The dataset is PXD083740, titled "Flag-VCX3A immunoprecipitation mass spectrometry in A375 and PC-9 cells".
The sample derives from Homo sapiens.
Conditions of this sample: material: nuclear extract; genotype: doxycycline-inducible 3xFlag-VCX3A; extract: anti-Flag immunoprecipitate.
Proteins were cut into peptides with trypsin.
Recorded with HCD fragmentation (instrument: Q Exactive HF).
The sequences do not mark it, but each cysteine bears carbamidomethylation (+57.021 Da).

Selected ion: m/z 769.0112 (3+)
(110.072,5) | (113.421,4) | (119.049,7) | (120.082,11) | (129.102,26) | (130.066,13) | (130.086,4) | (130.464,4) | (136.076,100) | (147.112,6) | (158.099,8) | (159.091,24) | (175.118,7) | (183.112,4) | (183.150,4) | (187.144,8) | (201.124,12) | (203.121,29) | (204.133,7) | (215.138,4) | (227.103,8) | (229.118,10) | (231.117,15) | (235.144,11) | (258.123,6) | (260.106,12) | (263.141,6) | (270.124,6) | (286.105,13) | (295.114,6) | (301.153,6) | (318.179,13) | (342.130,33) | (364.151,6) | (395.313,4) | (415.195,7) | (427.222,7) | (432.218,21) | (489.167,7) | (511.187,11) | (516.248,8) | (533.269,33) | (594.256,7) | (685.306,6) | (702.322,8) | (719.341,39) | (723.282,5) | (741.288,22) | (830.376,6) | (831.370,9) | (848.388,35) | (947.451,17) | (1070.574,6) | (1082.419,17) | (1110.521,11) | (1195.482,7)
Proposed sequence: MVTDFM(+15.99)PEDIYVEWTNNGK, high, 98%
Modified residues: oxidation on M6
Chemical formula: C102H149N23O34S2
Calculated mass: 2304.0079 Da
Neutral mass: 2304.012 Da
Peak labels: imm(Y) at 136.076, y6+ at 719.341, y7+ at 848.388, y5+ at 533.269, int(PED) at 342.130, a2+ at 203.121, y1-H2O+ at 129.102, imm(W) at 159.091, b6+ at 741.288, y4+ at 432.218, b9+ at 1082.419, y8+ at 947.451, b2+ at 231.117, y3+ at 318.179, int(VT) at 201.124, int(TDFM(+15.99)) at 511.187, imm(F) at 120.082, int(YV-CO) at 235.144, y9+ at 1110.521, int(DI) at 229.118, y7-NH3+ at 831.370, int(PE) at 227.103, y5-NH3+ at 516.248, y6-NH3+ at 702.322, y2+ at 204.133, y4-NH3+ at 415.195, b10+ at 1195.482, b5+ at 594.256, int(M(+15.99)PED) at 489.167, int(TDF) at 364.151, y7-H2O+ at 830.376, int(YV) at 263.141, y3-NH3+ at 301.153, y1+ at 147.112, b6-H2O+ at 723.282, y1-NH3+ at 130.086, int(VT-H2O) at 183.112